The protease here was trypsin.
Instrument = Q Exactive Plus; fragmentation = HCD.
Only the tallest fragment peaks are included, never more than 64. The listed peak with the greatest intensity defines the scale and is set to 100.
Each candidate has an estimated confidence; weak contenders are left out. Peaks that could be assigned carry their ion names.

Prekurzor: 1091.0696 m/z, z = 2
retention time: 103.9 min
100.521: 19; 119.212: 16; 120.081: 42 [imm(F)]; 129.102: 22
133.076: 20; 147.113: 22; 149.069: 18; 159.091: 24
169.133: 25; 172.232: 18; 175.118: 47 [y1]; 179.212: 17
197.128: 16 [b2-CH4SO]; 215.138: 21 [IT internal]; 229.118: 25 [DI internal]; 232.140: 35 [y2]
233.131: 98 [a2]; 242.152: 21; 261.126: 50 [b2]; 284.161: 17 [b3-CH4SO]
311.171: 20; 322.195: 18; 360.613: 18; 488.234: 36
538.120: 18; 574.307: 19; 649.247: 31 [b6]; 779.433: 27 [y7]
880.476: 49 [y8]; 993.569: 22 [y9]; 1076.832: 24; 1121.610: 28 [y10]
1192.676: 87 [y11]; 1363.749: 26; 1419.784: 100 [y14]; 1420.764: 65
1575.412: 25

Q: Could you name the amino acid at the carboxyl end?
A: Residue: arginine (R).

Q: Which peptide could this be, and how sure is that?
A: M[Oxidation]ISEGDIGGIAQITSSLFLGR
Confidence: 0.99

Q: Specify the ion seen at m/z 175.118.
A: The identity of the m/z 175.118 peak is y1: the last residue (R), charge 1+.

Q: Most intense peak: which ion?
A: m/z 1419.784 is due to y14, that is, the last 14 residues (GGIAQITSSLFLGR), charge 1+.

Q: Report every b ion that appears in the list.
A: b2 and b6.

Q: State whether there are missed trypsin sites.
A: None were missed.